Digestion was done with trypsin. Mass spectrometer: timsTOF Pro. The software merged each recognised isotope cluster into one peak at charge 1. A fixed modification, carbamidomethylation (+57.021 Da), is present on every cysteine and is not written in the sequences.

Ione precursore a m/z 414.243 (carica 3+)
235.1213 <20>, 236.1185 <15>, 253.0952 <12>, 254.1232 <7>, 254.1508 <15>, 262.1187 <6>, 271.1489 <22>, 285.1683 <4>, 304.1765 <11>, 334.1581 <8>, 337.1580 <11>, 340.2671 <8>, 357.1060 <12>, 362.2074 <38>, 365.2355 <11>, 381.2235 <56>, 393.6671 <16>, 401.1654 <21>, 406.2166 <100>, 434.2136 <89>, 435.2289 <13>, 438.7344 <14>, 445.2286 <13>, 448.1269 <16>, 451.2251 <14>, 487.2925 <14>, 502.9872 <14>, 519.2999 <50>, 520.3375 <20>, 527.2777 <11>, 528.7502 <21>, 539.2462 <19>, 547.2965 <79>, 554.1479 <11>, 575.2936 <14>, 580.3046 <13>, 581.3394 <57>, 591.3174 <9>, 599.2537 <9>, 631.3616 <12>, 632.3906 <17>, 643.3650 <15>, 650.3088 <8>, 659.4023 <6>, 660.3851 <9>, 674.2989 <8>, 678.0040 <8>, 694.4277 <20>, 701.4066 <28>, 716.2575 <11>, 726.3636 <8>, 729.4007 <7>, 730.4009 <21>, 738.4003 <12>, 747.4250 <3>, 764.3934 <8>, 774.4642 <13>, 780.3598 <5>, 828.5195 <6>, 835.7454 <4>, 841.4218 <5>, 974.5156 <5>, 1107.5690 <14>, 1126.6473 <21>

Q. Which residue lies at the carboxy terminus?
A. Lysine (K).

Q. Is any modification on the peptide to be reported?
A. No, none to report.

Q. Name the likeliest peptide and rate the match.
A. RNYLLSLPHK
Match confidence: very high

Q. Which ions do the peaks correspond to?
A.
  254.1232 b2-NH3
  271.1489 b2
  362.2074 y9+++
  381.2235 y3
  406.2166 a3
  434.2136 b3
  519.2999 a4
  547.2965 b4
  581.3394 y5
  632.3906 a5
  643.3650 b5-NH3
  660.3851 b5
  694.4277 y6
  729.4007 b6-H2O
  730.4009 b6-NH3
  747.4250 b6